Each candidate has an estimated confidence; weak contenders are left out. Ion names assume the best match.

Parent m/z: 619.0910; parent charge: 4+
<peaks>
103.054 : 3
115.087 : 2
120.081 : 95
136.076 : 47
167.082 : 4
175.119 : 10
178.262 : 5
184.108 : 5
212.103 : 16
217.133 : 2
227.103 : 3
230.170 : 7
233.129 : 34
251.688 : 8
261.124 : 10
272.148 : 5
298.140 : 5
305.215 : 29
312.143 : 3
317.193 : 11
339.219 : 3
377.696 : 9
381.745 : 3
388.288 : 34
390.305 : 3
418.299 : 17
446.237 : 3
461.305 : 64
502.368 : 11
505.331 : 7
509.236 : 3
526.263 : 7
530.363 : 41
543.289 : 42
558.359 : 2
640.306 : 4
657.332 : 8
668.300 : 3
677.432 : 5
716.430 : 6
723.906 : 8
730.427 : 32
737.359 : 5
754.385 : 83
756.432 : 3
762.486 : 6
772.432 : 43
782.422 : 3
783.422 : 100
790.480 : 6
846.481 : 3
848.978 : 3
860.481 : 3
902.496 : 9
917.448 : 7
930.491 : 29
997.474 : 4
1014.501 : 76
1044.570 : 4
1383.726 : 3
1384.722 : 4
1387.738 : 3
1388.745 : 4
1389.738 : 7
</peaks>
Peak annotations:
y1 +R: 175.119
y3 +AA: 317.193
y4 +E: 446.237
y5 +P: 543.289
y5++: 272.148
y6 +N: 657.332
y7 +P: 754.385
y7++: 377.696
y8 +Y: 917.448
y9 +P: 1014.501
y10++ +K(tmtpro): 723.906
y11++ +P: 772.432
b1 +(tmtpro)-L: 418.299
b2 +S: 505.331
b4 +DY: 783.422
b5 +F: 930.491
b7++ +PK(tmtpro): 730.427
b9++ +PY: 860.481
y5-NH3: 526.263
y6-NH3: 640.306
y7-NH3: 737.359
y9-NH3: 997.474
a1: 390.305
a5: 902.496
int(PN-CO): 184.108
int(PN): 212.103
int(PE): 227.103
int(PY-CO): 233.129
int(PY): 261.124
int(PEA): 298.140
int(PK(tmtpro)-CO): 502.368
int(PNPEA): 509.236
int(PK(tmtpro)): 530.363
int(FPK(tmtpro)): 677.432
int(PK(tmtpro)PY): 790.480
imm(F): 120.081
imm(Y): 136.076
intact tag: 305.215
Proposed sequence: (tmtpro)-LSDYFPK(tmtpro)PYPNPEAAR (very high)
Modifications: a TMTpro tag on the N-terminus and a TMTpro tag on K7 | Error: +2.0 ppm | Organism: Mus musculus | Stretches of unproven order: D3-Y4

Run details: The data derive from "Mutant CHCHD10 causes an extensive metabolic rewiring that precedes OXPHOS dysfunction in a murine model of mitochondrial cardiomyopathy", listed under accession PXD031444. Taxonomy: Mus musculus. Sample conditions: material: heart. Digestion protease: trypsin. Fragment spectra were generated by HCD and measured on Orbitrap Fusion Lumos.